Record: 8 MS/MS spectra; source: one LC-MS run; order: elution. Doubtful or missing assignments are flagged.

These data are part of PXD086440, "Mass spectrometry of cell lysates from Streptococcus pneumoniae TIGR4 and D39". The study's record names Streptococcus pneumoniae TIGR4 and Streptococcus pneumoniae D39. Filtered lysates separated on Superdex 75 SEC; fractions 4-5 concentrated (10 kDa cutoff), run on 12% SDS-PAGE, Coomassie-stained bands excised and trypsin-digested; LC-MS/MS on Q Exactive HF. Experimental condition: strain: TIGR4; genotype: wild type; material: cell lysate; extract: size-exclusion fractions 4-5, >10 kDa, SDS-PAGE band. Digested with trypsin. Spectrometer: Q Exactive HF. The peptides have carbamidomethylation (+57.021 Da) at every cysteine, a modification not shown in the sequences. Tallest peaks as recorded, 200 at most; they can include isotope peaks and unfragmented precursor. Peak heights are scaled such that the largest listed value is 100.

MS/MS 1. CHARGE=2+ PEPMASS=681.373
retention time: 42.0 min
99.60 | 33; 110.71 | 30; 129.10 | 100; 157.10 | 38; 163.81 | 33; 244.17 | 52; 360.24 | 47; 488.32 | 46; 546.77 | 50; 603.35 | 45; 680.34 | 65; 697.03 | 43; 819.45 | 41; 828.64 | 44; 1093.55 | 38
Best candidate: GVISSVTDDKGRK, probability 0.90
Theoretical neutral mass: 1360.7310 Da; Intensity explained: 38%; Bonds covered: 4 of 12; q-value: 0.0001
Annotation:
ion	m/z
a2+	129.10
b2+	157.10
y3+	360.24
y5+	603.35
y7+	819.45

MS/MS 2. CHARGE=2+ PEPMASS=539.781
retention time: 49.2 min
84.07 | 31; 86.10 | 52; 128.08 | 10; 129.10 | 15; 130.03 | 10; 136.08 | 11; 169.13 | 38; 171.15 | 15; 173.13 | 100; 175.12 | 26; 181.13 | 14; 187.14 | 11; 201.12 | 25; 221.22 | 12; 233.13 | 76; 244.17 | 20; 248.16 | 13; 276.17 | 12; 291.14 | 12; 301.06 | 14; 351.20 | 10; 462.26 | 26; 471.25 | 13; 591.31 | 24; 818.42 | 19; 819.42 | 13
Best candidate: M(ox)INIESVTR, probability 0.99
Theoretical neutral mass: 1077.5488 Da; Intensity explained: 40%; Bonds covered: 5 of 8; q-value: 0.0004
Annotation:
ion	m/z
L/I immonium	86.10
y1+	175.12
a2+	233.13
y2+	276.17
y4+	462.26
y5+	591.31
y7+	818.42
y7+ iso1	819.42

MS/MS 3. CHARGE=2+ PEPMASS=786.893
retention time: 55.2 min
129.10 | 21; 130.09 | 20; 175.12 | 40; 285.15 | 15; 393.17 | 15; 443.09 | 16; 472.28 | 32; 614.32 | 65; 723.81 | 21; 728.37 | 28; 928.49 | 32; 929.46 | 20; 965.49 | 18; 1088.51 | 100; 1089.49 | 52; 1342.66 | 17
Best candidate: LSNGICSLNPQVDR, probability 0.90
Theoretical neutral mass: 1571.7726 Da; Intensity explained: 55%; Bonds covered: 5 of 13; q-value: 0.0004
Annotation:
ion	m/z
y1+	175.12
int NGI	285.15
y5+	614.32
y6+	728.37
y8+	928.49
y9+	1088.51

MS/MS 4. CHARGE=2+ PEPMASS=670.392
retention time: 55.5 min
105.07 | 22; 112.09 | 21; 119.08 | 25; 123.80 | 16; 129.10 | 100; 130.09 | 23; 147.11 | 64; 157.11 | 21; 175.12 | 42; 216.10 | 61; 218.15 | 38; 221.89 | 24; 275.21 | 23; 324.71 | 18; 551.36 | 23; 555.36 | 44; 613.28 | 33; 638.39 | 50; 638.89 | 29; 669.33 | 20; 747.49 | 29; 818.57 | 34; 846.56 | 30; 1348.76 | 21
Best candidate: RPAILPVVM(ox)EAK, probability 0.99
Theoretical neutral mass: 1338.7693 Da; Intensity explained: 43%; Bonds covered: 6 of 11; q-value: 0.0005
Annotation:
ion	m/z
R-NH3 immonium	112.09
y1-H2O+	129.10
y1-NH3+	130.09
y1+	147.11
y2+	218.15
b6++	324.71
b5+	551.36
b7+	747.49
b8+	846.56

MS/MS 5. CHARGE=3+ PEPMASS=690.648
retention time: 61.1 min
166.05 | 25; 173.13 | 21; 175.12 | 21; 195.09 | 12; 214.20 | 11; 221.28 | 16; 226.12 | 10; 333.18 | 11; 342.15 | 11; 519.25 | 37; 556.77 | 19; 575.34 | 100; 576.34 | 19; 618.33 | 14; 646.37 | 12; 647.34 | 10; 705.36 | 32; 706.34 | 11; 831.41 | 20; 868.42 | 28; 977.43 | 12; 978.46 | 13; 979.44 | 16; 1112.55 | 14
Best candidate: FMHHYNFPQYSVGETGR, probability 0.90
Theoretical neutral mass: 2068.9214 Da; Intensity explained: 37%; Bonds covered: 7 of 16; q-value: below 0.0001
Annotation:
ion	m/z
y1+	175.12
y3+	333.18
y5+	519.25
y6+	618.33
y7+	705.36
y8+	868.42
b7+	977.43
y9-H2O+	978.46
y9-NH3+	979.44

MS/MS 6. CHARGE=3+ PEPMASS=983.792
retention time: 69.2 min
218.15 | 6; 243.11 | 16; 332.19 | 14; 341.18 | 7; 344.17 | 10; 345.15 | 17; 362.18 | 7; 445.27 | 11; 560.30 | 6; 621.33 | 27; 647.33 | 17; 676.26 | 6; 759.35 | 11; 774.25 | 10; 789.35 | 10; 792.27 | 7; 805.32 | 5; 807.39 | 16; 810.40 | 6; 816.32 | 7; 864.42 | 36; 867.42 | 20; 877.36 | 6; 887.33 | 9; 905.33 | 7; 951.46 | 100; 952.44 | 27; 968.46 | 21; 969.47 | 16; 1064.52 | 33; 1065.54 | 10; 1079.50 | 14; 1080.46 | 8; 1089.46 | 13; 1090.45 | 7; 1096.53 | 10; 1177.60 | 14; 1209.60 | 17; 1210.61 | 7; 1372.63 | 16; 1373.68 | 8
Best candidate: ANGFPDKVTDM(ox)DGNVYLQTGYSDLNAK, probability 0.90
Theoretical neutral mass: 2948.3498 Da; Intensity explained: 32%; Bonds covered: 12 of 26; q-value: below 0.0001
Annotation:
ion	m/z
y2+	218.15
b3+	243.11
y3+	332.19
int PDK	341.18
y4+	445.27
y5+	560.30
y6+	647.33
b15++	789.35
y7+	810.40
y8+	867.42
y9+	968.46
y9+ iso1	969.47
y10-NH3+	1079.50
y10+	1096.53
y11+	1209.60
y11+ iso1	1210.61

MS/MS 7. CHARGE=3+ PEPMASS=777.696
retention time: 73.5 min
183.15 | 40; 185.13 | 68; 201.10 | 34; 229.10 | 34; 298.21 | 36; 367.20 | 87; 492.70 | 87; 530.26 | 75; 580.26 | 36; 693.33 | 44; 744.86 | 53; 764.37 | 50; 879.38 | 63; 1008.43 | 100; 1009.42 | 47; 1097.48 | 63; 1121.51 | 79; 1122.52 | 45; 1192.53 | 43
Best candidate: LPMVDHM(ox)QEIIEDAYYGYK, probability 0.50; alternatively LPM(ox)VDHMQEIIEDAYYGYK, probability 0.40
The peaks do not settle the modification site.
Annotation for the first candidate:
ion	m/z
a2+	183.15
int PM-CO	201.10
int PM	229.10
y3+	367.20
y4+	530.26
b6+	693.33
y6+	764.37
y7+	879.38
y8+	1008.43
y8+ iso1	1009.42
b9+	1097.48
y9+	1121.51
y9+ iso1	1122.52
b10-H2O+	1192.53

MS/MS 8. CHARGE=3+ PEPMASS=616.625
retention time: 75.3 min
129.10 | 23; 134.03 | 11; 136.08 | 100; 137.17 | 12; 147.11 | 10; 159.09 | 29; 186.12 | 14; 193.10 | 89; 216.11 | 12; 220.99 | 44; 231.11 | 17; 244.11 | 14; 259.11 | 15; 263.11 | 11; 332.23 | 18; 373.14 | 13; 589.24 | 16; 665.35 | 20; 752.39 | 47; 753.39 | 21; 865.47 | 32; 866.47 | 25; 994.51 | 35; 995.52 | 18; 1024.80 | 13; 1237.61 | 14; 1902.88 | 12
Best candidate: GYQFDGWEISGFEGKK, probability 0.90
Theoretical neutral mass: 1846.8526 Da; Intensity explained: 76%; Bonds covered: 7 of 15; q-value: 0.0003
Annotation:
ion	m/z
y1-H2O+	129.10
Y immonium	136.08
y1+	147.11
W immonium	159.09
int GK	186.12
a2+	193.10
int GW-CO	216.11
int GW	244.11
y3+	332.23
y6+	665.35
y7+	752.39
y7+ iso1	753.39
y8+	865.47
y8+ iso1	866.47
y9+	994.51
y9+ iso1	995.52
y11+	1237.61